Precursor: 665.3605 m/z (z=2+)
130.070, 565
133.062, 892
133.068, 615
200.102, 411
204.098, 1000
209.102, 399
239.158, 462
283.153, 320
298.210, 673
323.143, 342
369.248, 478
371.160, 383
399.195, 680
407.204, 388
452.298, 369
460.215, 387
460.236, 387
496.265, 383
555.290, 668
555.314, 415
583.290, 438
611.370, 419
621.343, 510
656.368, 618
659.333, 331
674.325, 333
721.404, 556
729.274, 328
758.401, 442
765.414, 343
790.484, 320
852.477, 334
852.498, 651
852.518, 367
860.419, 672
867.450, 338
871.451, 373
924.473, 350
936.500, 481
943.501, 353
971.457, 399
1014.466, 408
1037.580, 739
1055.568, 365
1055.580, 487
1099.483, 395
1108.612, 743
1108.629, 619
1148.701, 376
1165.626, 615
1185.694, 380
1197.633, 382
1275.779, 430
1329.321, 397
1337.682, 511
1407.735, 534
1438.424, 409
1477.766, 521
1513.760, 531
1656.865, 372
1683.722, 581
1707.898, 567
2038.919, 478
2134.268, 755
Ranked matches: {"LALATWTIQGAAN": "99%"}
Modified residues: none | Elemental formula: C60H96N16O18 | Precursor mass error: -1.8 ppm | Bonds covered: 8 of 12 | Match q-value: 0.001 | Protein: Transferrin receptor protein 1 (TFRC, P02786) | Position in protein: 735-747 | Stretches of unproven order: L1-L3, T7-I8, Q9-G10
Annotation: 204.098 = y(2); 133.062 = y(1); 1108.612 = b(11)-H2O; 1037.580 = b(10)-H2O; 298.210 = b(3); 860.419 = y(8); 852.498 = b(8)-H2O; 656.368 = b(6); 1055.580 = b(10); 369.248 = b(4); 200.102 = GAA internal; 460.215 = y(5); 1197.633 = b(12)

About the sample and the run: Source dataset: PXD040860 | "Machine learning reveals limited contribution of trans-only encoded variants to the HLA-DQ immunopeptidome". Biological source: Homo sapiens. Conditions of this sample: run type: fraction series; strain: IHW09072; material: HLA-homozygous B lymphoblastoid cells; medium: RPMI with 15% fetal bovine serum and sodium pyruvate; extract: HLA-DQ-bound peptides (SPVL3 antibody affinity eluate); fraction: RP-HPLC fraction 23. Digestion protocol: none (no protease). The mass spectrometer used for acquisition was TripleTOF 5600.